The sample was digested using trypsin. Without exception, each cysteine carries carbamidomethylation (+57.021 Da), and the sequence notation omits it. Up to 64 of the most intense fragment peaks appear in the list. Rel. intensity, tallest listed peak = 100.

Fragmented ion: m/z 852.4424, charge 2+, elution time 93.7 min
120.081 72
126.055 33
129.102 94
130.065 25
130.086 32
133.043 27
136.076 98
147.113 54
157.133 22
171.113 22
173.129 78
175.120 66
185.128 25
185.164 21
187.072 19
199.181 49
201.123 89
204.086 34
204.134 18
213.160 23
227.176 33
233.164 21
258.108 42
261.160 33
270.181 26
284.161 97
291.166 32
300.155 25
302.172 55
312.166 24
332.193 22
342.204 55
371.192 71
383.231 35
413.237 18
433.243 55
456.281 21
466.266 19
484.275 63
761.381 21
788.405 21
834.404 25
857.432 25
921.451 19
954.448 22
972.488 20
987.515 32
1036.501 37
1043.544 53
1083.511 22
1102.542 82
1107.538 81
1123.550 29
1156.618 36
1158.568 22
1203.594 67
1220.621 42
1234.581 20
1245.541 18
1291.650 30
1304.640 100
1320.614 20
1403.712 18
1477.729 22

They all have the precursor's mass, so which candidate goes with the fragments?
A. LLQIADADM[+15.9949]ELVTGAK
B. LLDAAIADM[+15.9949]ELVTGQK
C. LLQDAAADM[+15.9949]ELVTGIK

It is B, LLDAAIADM[+15.9949]ELVTGQK.

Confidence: 0.90
Labelled peaks: y1 147.113 | y3 332.193 | y4 433.243 | y9 1036.501 | y10 1107.538 | y11 1220.621 | y12 1291.650 | y14 1477.729 | b2 227.176 | b3 342.204 | b4 413.237 | b5 484.275 | y1-18 129.102 | y1-17 130.086 | y10-64 1043.544 | y11-64 1156.618 | y11-17 1203.594 | b5-18 466.266 | a2 199.181 | a5 456.281 | internal DAA 258.108 | internal LDA 300.155 | internal LDAA 371.192